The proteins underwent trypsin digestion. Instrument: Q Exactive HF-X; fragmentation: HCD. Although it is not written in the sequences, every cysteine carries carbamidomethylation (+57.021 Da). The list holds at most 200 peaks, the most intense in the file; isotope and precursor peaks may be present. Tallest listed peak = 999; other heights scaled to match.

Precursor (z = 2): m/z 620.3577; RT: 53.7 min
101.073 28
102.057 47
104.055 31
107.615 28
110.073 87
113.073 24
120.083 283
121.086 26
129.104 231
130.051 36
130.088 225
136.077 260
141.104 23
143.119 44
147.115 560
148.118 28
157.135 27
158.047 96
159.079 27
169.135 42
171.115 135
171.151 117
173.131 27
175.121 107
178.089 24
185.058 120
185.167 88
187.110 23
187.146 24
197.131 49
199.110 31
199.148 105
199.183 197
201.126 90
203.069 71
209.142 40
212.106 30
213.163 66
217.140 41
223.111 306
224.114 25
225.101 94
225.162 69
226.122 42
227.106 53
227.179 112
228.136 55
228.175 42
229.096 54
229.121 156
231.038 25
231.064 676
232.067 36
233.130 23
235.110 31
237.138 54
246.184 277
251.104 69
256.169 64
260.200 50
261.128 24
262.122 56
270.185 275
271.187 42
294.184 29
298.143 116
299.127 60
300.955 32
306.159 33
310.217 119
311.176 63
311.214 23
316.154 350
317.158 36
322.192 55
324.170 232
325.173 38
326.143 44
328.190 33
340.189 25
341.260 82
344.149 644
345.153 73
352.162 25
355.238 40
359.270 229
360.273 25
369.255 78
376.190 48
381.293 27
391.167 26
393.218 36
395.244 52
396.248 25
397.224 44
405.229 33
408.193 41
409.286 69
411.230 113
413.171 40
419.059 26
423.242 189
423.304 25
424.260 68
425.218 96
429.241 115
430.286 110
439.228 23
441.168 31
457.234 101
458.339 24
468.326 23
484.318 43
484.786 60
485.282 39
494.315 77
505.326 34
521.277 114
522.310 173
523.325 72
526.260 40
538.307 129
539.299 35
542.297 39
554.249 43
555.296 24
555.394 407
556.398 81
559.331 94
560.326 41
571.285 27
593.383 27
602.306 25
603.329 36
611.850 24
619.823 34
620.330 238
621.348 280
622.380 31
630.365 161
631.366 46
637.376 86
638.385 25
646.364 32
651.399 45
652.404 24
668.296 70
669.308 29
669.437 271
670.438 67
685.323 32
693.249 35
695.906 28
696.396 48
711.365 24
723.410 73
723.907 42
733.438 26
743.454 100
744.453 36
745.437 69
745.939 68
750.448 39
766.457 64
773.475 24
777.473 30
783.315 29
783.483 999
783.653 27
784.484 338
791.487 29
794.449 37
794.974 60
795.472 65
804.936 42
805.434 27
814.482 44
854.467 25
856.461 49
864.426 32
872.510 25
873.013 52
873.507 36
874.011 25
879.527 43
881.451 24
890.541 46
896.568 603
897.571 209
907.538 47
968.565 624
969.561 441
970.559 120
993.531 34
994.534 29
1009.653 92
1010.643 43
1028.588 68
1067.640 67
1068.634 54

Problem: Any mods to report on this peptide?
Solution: Yes, list deamidation on N1.

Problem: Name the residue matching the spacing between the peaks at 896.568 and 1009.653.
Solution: A gap of 113.085 fits leucine or isoleucine (L/I), residue mass 113.084.

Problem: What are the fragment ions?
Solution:
* 147.115 = y1 +K
* 246.184 = y2 +V
* 359.270 = y3 +L
* 458.339 = y4 +V
* 555.394 = y5 +P
* 669.437 = y6 +N
* 783.483 = y7 +N
* 896.568 = y8 +L
* 1009.653 = y9 +L
* 505.326 = y9 2+
* 231.064 = b2 +N(+0.98)D
* 344.149 = b3 +L
* 457.234 = b4 +L
* 571.285 = b5 +N
* 685.323 = b6 +N
* 881.451 = b8 +PV
* 129.104 = y1-H2O
* 130.088 = y1-NH3
* 228.175 = y2-H2O
* 341.260 = y3-H2O
* 766.457 = y7-NH3
* 439.228 = b4-H2O
* 554.249 = b5-NH3
* 668.296 = b6-NH3
* 864.426 = b8-NH3
* 203.069 = a2
* 316.154 = a3
* 429.241 = a4
* 611.850 = prec-NH3 2+
* 169.135 = internal PV-CO
* 185.167 = internal VL-CO
* 197.131 = internal PV
* 199.183 = internal LL-CO
* 201.126 = internal DL-CO
* 212.106 = internal NP
* 213.163 = internal VL
* 227.179 = internal LL
* 228.136 = internal LN
* 229.096 = internal NN
* 229.121 = internal DL
* 310.217 = internal PVL
* 311.176 = internal NPV
* 409.286 = internal PVLV
* 424.260 = internal NPVL
* 425.218 = internal NNPV
* 148.118 = y1 13C
* 232.067 = b2 13C
* 317.158 = a3 13C
* 345.153 = b3 13C
* 360.273 = y3 13C
* 556.398 = y5 13C
* 670.438 = y6 13C
* 784.484 = y7 13C
* 897.571 = y8 13C

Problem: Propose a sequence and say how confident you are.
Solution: N(+0.98)DLLNNPVLVK
Posterior probability: 0.98

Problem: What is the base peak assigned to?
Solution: m/z 783.483 is labelled y7, which refers to the last 7 residues (NNPVLVK), charge 1+.

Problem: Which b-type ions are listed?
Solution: b2, b3, b4, b5, b6 and b8.

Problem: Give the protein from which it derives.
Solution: Aldo/keto reductase (CKN69_08495, A0A7Z8CY08, Carnobacterium divergens), residues 196 to 206; number of other genes with the same peptide: 1.

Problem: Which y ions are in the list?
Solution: y1, y2, y3, y4, y5, y6, y7, y8 and y9.